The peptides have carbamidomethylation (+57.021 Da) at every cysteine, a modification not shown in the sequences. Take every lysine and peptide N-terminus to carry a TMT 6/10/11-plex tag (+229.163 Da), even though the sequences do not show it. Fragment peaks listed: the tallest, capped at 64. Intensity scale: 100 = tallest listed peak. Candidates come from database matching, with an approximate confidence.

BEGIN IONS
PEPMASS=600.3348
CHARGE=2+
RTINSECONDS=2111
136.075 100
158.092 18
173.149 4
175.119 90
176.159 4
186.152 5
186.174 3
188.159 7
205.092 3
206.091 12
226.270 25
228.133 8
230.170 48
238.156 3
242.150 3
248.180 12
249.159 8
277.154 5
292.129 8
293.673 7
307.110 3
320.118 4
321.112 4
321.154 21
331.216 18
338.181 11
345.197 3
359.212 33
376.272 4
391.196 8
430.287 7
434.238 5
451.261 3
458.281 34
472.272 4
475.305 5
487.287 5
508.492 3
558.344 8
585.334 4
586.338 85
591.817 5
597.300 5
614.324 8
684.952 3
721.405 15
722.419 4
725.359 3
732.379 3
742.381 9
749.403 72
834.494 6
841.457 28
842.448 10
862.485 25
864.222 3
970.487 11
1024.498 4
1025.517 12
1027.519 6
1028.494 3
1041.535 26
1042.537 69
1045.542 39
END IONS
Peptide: EVQYLYR [very high, 99%]
PTMs: only the fixed ones; Formula: C53[13C]4H87N12[15N]O15; Monoisotopic mass: 1198.6549 Da; Matched intensity: 69%; Cleavages seen: 6 of 6; Protein's organism: Homo sapiens; Precursor neutral mass: 1198.655 Da; Residues whose order the peaks leave open: none
Annotated peaks: 175.119 [y1]; 338.181 [y2]; 451.261 [y3]; 614.324 [y4]; 742.381 [y5]; 841.457 [y6]; 359.212 [b1]; 458.281 [b2]; 586.338 [b3]; 749.403 [b4]; 862.485 [b5]; 158.092 [y1-17]; 321.154 [y2-17]; 434.238 [y3-17]; 597.300 [y4-17]; 725.359 [y5-17]; 732.379 [b4-17]; 331.216 [a1]; 430.287 [a2]; 558.344 [a3]; 721.405 [a4]; 834.494 [a5]; 591.817 [precursor-17^2+]; 228.133 [int VQ]; 249.159 [int YL-28]; 277.154 [int YL]; 292.129 [int QY]; 391.196 [int VQY]; 136.075 [imm(Y)]; 230.170 [intact tag]

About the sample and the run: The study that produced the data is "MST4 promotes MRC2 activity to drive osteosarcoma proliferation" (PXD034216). The sample was taken from Homo sapiens. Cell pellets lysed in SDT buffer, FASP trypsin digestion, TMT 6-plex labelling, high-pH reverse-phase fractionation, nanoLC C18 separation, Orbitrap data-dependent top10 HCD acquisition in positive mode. Sample conditions: strain: SaOS-2; material: osteosarcoma cells; tmt mix: MST4 overexpression and empty vector control, three replicates each. Protein cleavage by trypsin. Spectra from Orbitrap Fusion, fragmentation method HCD.